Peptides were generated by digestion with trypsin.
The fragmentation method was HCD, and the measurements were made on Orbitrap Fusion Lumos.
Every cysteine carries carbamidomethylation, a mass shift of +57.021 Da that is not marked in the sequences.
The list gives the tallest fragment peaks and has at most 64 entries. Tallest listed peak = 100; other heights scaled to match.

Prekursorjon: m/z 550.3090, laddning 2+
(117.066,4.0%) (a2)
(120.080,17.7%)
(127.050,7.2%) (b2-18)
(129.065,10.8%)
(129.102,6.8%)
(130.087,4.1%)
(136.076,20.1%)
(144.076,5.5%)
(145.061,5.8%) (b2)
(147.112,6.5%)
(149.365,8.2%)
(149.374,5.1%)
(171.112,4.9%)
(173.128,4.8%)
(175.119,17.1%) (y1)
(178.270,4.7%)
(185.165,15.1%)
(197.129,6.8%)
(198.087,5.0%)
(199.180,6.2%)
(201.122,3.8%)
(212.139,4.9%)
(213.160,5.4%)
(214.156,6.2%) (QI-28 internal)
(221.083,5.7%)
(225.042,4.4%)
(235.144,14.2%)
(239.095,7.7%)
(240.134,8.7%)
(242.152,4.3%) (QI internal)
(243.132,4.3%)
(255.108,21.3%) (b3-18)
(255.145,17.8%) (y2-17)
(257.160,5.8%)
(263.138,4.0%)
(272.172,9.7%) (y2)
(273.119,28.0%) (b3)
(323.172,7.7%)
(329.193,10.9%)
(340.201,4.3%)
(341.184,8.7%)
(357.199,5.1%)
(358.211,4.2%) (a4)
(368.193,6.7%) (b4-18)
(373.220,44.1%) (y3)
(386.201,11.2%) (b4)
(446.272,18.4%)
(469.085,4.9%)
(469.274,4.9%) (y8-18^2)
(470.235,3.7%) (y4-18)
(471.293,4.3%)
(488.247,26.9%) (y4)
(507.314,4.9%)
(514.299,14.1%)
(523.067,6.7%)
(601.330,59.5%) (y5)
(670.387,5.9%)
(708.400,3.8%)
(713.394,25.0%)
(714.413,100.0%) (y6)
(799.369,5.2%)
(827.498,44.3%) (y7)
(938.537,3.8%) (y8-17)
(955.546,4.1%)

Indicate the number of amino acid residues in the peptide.
10 amino acid residues.

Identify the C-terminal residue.
Arginine, R.

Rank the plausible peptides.
GSQILLDTPR (99%)

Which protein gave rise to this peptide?
S100P-binding protein (S100PBP, Q96BU1), residues 87 to 96.

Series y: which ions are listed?
y1, y2, y3, y4, y5, y6 and y7.

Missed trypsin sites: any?
The peptide contains none.